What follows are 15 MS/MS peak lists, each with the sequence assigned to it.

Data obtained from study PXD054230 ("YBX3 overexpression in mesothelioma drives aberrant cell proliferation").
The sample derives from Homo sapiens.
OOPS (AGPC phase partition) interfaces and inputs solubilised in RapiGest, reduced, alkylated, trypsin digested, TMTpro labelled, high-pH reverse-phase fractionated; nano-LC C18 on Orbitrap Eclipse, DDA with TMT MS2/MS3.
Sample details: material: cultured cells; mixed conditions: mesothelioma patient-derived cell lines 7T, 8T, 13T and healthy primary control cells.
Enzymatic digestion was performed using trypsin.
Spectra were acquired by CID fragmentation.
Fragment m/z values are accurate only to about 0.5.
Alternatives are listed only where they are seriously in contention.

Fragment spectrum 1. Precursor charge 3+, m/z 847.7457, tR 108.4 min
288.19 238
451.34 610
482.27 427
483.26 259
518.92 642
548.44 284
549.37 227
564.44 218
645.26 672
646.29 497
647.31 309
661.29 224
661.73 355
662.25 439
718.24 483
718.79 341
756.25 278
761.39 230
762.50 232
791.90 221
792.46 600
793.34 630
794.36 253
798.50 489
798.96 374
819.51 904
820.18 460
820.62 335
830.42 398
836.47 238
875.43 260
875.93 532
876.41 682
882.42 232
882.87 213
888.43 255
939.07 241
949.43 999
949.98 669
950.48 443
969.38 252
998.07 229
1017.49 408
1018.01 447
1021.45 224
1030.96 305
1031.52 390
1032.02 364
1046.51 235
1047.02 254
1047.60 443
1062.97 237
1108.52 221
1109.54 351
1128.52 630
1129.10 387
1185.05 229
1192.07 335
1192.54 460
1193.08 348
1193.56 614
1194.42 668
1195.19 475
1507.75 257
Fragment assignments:
482.27 y3
645.26 y4
792.46 y5
969.38 y15++
819.51 b5
1192.54 b8
661.73 b9++
761.39 b11++
875.93 b13++
949.43 b14++
1030.96 b15++
1021.45 b15-H2O++
718.24 b10++ or b4
888.43 y6-NH3 or a6
Candidate peptides:
1. [TMTpro]-ALDNTPEFELSDIFYFC[Carbamidomethyl]R 90%
Monoisotopic mass: 2540.2218 Da; Neutral mass: 2540.215 Da; Stretches of unproven order: A1-D3, N4-T5, P6-F8, L10-S11, D12-I13, F16-R18

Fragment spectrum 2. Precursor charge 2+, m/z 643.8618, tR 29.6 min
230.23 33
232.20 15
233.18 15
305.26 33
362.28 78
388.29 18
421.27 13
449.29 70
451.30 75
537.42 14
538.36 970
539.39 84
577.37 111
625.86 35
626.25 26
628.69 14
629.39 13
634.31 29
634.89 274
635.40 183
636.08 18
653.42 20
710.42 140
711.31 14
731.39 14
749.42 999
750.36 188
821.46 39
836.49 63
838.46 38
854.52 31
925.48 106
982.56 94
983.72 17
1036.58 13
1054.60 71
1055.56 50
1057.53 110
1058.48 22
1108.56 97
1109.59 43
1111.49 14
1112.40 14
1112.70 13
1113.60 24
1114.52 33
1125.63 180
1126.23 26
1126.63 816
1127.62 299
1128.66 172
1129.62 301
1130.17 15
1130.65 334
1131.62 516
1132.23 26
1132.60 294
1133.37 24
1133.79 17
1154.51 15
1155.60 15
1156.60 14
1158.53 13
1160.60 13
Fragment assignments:
451.30 y1
538.36 y2
653.42 y3
710.42 y4
838.46 y5
925.48 y6
362.28 b1
449.29 b2
577.37 b3
634.31 b4
749.42 b5
836.49 b6
821.46 y5-NH3
731.39 b5-H2O
634.89 parent-H2O++
539.39 y2 isotope
711.31 y4 isotope
750.36 b5 isotope
Candidate peptides:
1. [TMTpro]-GSQGDSK[TMTpro] 99%
Monoisotopic mass: 1285.7123 Da; Neutral mass: 1285.709 Da; Stretches of unproven order: none

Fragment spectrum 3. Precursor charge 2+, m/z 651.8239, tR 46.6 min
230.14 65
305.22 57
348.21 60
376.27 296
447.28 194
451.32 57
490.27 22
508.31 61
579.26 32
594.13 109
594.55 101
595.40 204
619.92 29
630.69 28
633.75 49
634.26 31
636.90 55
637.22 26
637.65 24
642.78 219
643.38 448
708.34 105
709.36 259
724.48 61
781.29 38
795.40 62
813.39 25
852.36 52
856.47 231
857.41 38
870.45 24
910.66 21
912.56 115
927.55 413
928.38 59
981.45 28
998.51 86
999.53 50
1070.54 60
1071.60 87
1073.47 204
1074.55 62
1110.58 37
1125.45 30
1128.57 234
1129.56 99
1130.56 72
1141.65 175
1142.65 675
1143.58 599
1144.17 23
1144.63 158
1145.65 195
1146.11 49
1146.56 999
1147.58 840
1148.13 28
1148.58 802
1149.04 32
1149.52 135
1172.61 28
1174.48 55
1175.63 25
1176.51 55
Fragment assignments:
579.26 y5
813.39 y7
927.55 y8
376.27 b1
490.27 b2
724.48 b4
781.29 b5
912.56 b6
1128.57 b8
795.40 y7-H2O
981.45 b7-H2O
1110.58 b8-H2O
348.21 a1
642.78 parent-H2O++
928.38 y8 isotope
1129.56 b8 isotope
Candidate peptides:
1. [TMTpro]-ANFSGMSER 99%
Monoisotopic mass: 1301.6359 Da; Neutral mass: 1301.633 Da; Stretches of unproven order: F3-S4, S7-E8

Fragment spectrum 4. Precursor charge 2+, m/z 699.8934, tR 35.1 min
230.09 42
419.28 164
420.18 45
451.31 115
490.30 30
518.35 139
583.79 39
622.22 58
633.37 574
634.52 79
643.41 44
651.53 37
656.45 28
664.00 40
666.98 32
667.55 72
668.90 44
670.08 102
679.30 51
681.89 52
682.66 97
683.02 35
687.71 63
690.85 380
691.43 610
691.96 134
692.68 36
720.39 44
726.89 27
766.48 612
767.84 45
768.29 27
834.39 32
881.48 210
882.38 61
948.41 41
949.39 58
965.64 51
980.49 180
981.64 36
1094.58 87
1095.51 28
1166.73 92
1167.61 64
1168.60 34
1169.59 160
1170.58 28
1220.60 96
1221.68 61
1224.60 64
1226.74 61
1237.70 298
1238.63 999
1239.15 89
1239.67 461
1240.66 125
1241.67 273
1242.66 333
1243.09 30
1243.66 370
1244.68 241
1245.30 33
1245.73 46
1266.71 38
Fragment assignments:
451.31 y1
679.30 y3
766.48 y4
881.48 y5
980.49 y6
419.28 b1
518.35 b2
633.37 b3
720.39 b4
834.39 b5
948.41 b6
490.30 a2
690.85 parent-H2O++
420.18 b1 isotope
634.52 b3 isotope
882.38 y5 isotope
981.64 y6 isotope
Candidate peptides:
1. [TMTpro]-NVDSNNK[TMTpro] 99%
Monoisotopic mass: 1397.7760 Da; Neutral mass: 1397.772 Da; Stretches of unproven order: none

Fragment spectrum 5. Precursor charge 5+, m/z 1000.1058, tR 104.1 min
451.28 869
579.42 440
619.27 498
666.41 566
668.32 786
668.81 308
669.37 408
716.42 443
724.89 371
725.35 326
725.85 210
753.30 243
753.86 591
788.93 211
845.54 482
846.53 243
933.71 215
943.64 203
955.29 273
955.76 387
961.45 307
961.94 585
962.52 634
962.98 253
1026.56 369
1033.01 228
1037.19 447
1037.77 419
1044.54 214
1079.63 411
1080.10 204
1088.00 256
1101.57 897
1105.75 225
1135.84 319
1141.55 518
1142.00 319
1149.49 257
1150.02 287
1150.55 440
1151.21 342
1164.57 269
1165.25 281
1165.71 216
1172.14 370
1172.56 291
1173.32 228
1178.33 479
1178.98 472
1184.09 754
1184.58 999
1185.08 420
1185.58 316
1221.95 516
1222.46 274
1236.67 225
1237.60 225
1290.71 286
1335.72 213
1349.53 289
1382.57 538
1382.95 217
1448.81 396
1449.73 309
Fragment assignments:
451.28 y1
579.42 y2
666.41 y3
962.52 y15++
716.42 b4
845.54 b5
1236.67 b8
1335.72 b9
788.93 b12++
724.89 y10++ or b10++
1164.57 y18++ or y29+++
1448.81 y10 or b10
846.53 b5 isotope
Candidate peptides:
1. [TMTpro]-QALVEFEDVLGAC[Carbamidomethyl]NAVNYAADNQIYIAGHPAFVNYSTSQK[TMTpro] 90%
Monoisotopic mass: 4995.4998 Da; Neutral mass: 4995.493 Da; Stretches of unproven order: Q1-V4, F6-D8, L10-A12, C13-Y25, I26-T37

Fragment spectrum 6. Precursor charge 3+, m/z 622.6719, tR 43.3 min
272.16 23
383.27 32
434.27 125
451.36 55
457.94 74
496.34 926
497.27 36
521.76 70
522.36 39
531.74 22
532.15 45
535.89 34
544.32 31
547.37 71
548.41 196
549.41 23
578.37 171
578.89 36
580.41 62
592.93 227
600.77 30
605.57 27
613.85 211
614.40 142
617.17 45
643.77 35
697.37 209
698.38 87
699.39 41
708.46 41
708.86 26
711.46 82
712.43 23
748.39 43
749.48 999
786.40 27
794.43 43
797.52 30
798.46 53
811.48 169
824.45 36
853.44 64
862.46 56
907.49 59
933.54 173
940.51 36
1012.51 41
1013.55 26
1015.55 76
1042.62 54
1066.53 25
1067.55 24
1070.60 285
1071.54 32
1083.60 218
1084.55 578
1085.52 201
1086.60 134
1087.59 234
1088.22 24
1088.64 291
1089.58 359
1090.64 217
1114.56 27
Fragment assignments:
451.36 y1
580.41 y2
711.46 y3
824.45 y4
434.27 b1
548.41 b3
786.40 b5
457.94 b6++
1042.62 b7
578.37 b8++
549.41 b3 isotope
712.43 y3 isotope
Candidate peptides:
1. [TMTpro]-EGGTHQQLMEK[TMTpro] 90%
Monoisotopic mass: 1864.9962 Da; Neutral mass: 1864.994 Da; Stretches of unproven order: T4-H5

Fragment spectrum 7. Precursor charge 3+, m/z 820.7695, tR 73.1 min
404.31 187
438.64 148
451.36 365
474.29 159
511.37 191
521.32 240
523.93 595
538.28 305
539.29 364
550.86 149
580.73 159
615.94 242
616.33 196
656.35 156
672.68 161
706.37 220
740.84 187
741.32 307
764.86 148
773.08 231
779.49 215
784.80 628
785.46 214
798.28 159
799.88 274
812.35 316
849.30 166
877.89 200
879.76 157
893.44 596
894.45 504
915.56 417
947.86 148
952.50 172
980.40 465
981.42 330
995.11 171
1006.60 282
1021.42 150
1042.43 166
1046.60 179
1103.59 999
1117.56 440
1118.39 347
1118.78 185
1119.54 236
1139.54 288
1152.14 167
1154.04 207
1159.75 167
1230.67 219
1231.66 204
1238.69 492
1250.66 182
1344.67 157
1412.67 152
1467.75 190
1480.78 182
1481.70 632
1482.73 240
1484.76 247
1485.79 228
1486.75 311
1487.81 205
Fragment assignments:
893.44 y7
980.40 y8
1117.56 y9
877.89 y16++
706.37 b5
1046.60 b9
1159.75 b10
580.73 b10++
672.68 b12++
1480.78 b13
741.32 b13++
784.80 b14++
615.94 y10++ or b11++
1021.42 y20++ or b18-H2O++
1230.67 b11 or y10
981.42 y8 isotope
1118.39 y9 isotope
Candidate peptides:
1. [TMTpro]-DSGAALGLGIALHSPC[Carbamidomethyl]YAQVR 90%
Monoisotopic mass: 2459.2916 Da; Neutral mass: 2459.287 Da; Stretches of unproven order: D1-A5, L6-G9, A11-L12, P15-R21

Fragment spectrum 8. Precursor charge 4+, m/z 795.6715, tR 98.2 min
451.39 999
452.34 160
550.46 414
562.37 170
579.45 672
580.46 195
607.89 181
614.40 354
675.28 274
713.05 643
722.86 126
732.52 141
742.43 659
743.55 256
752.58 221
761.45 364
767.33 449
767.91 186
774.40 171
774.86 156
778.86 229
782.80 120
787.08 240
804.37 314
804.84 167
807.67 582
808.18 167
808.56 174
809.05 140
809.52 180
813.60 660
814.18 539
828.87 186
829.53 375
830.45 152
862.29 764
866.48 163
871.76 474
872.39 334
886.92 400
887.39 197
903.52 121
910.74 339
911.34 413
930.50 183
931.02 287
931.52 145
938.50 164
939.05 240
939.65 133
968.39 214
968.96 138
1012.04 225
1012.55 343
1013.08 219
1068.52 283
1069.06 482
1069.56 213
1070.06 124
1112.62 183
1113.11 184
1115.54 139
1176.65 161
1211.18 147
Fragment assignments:
451.39 y1
579.45 y2
742.43 y3
829.53 y4
939.05 y13++
752.58 b11++
1012.04 b15++
1069.06 b16++
562.37 y2-NH3
452.34 y1 isotope
580.46 y2 isotope
743.55 y3 isotope
830.45 y4 isotope
Candidate peptides:
1. [TMTpro]-MFLGDNAHLSIINEYLSQSYQK[TMTpro] 99%
Monoisotopic mass: 3178.6618 Da; Neutral mass: 3178.657 Da; Stretches of unproven order: M1-L9, S10-I11, I12-Y15, S17-Q18

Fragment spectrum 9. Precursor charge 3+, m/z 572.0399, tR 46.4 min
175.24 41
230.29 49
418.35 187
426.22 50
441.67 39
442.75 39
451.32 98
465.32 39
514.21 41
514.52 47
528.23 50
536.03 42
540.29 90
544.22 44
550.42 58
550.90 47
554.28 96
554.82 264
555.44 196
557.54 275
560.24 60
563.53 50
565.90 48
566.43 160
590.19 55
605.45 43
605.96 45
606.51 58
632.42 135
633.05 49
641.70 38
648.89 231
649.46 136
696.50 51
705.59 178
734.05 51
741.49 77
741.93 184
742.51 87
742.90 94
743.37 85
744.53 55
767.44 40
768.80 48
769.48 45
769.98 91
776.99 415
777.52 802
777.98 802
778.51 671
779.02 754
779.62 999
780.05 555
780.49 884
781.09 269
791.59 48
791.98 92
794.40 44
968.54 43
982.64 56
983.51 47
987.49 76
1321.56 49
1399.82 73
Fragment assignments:
451.32 y1
554.82 y4++
605.45 y5++
648.89 y6++
418.35 b1
606.51 b3
632.42 b6++
566.43 parent-H2O+++
Candidate peptides:
1. [TMTpro]-LSTPQK[TMTpro]K[TMTpro] 90%
Monoisotopic mass: 1713.0970 Da; Neutral mass: 1713.098 Da; Stretches of unproven order: P4-K6

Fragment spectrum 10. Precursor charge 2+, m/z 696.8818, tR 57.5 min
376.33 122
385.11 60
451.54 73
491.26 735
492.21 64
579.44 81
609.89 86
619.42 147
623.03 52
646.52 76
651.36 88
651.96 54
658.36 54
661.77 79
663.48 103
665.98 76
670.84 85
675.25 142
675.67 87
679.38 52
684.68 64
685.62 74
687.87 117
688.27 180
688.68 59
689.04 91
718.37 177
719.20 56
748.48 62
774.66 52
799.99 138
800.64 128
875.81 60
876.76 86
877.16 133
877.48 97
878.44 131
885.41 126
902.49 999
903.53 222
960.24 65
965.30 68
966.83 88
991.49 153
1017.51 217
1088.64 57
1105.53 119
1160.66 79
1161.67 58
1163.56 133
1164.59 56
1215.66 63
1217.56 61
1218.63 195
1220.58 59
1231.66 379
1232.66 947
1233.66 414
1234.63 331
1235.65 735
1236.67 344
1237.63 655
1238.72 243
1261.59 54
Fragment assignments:
675.25 y5
902.49 y7
1017.51 y8
376.33 b1
491.26 b2
619.42 b3
718.37 b4
878.44 b5
991.49 b6
1105.53 b7
1218.63 b8
385.11 y3-NH3
658.36 y5-NH3
885.41 y7-NH3
1088.64 b7-NH3
687.87 parent-H2O++
492.21 b2 isotope
719.20 b4 isotope
903.53 y7 isotope
Candidate peptides:
1. [TMTpro]-ADQVC[Carbamidomethyl]INLR 99%
Monoisotopic mass: 1391.7516 Da; Neutral mass: 1391.749 Da; Stretches of unproven order: none

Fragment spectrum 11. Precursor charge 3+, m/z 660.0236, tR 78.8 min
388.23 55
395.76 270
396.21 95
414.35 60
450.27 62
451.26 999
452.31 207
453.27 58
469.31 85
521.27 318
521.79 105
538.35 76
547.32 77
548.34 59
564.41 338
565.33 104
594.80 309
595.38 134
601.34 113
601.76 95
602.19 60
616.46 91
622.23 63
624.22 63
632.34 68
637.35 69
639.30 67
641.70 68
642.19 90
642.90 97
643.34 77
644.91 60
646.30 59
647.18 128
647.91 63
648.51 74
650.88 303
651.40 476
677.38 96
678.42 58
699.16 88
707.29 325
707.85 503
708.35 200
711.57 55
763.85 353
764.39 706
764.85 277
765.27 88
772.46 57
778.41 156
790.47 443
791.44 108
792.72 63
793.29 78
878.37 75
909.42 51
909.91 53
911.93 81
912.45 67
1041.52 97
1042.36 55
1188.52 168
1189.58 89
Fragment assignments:
451.26 y1
564.41 y2
790.47 y4
395.76 y4++
469.31 y5++
878.37 b5
1041.52 b6
521.27 b6++
1188.52 b7
594.80 b7++
707.85 b9++
764.39 b10++
547.32 y2-NH3
772.46 y4-H2O
452.31 y1 isotope
565.33 y2 isotope
791.44 y4 isotope
1042.36 b6 isotope
1189.58 b7 isotope
Candidate peptides:
1. [TMTpro]-ENC[Carbamidomethyl]GIYFPEIK[TMTpro] 99%
Monoisotopic mass: 1977.0527 Da; Neutral mass: 1977.049 Da; Stretches of unproven order: E1-I5, P8-E9

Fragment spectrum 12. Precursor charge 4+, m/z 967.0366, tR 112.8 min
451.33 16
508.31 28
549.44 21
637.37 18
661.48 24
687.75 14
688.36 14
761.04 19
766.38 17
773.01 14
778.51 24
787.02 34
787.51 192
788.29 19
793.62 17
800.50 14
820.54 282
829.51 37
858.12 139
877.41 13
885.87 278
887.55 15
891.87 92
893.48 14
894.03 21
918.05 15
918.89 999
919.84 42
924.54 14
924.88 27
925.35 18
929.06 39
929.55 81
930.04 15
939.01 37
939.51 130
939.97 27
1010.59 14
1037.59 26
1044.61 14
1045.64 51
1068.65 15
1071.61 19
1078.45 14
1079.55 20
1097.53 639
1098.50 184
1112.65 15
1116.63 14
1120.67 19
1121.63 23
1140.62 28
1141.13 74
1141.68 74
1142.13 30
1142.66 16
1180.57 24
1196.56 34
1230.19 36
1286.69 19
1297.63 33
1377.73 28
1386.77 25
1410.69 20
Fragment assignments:
508.31 y2
1097.53 b8
1140.62 b15++
1079.55 b8-H2O
1098.50 b8 isotope
Candidate peptides:
1. [TMTpro]-LPADVSPINYSLC[Carbamidomethyl]LK[TMTpro]PDLLDFTFEGK[TMTpro] 90%
Monoisotopic mass: 3864.1205 Da; Neutral mass: 3864.117 Da; Stretches of unproven order: L1-I8, N9-K15, P16-E24, G25-K26

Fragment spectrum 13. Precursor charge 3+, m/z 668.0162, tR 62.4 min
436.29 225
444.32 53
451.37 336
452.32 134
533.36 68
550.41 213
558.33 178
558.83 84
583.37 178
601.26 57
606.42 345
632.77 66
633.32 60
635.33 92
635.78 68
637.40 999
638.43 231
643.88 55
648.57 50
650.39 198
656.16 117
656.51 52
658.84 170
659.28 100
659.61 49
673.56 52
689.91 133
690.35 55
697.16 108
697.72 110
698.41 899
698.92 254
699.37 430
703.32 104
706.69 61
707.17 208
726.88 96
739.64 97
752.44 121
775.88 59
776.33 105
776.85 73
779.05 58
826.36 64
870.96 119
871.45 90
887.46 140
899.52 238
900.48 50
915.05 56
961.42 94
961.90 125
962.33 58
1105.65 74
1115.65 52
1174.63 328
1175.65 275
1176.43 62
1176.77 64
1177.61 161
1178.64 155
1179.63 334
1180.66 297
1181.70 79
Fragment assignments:
533.36 y5
1115.65 y11
558.33 y11++
650.39 y13++
698.92 y14++
606.42 b3
703.32 b4
887.46 b6
550.41 b8++
779.05 b13++
870.96 b15++
Candidate peptides:
1. [TMTpro]-ATEPPSPDAGELSLASR 90%
Monoisotopic mass: 2001.0339 Da; Neutral mass: 2001.027 Da; Stretches of unproven order: A1-E3, P5-S6, P7-D8, A9-L12, L14-A15, S16-R17

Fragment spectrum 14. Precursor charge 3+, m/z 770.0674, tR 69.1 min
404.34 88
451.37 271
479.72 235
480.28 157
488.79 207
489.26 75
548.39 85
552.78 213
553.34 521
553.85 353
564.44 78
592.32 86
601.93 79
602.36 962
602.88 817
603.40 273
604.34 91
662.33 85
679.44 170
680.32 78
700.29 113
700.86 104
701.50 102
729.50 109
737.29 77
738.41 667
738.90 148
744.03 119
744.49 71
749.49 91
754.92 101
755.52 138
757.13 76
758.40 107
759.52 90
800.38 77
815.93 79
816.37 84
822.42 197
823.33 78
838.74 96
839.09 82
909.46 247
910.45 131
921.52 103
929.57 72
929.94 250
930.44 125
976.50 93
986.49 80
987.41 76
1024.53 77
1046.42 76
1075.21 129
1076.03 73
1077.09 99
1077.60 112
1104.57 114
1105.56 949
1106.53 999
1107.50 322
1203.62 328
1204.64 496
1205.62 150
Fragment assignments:
822.42 y8
909.46 y9
1105.56 y11
553.34 y11++
1204.64 y12
602.88 y12++
976.50 b7
1104.57 b8
1203.62 b9
700.86 b11++
744.03 b12++
929.94 b16++
1024.53 b18++
823.33 y8 isotope
910.45 y9 isotope
1205.62 y12 isotope
Candidate peptides:
1. [TMTpro]-DALGDSLQVPVSPSSTTSSR 90%
Monoisotopic mass: 2307.1879 Da; Neutral mass: 2307.180 Da; Stretches of unproven order: D1-L7, P10-V11, P13-T16, T17-S18, S19-R20

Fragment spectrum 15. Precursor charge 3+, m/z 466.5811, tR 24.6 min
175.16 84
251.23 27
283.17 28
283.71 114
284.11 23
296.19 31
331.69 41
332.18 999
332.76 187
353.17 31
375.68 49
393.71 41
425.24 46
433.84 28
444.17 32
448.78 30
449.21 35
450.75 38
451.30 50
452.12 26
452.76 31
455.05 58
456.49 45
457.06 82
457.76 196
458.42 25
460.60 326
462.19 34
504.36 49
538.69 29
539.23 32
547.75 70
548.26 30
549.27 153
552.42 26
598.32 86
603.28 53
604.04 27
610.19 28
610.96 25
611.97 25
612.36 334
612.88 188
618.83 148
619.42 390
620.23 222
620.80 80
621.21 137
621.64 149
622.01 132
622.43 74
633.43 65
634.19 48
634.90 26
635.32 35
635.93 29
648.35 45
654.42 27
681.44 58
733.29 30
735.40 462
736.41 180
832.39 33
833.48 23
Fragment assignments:
175.16 y1
462.19 y4
549.27 y5
648.35 y6
735.40 y7
332.18 b3++
612.36 b9++
736.41 y7 isotope
Candidate peptides:
1. [TMTpro]-RSDSVSASER 99%
Monoisotopic mass: 1396.7231 Da; Neutral mass: 1396.721 Da; Stretches of unproven order: R1-D3, A7-E9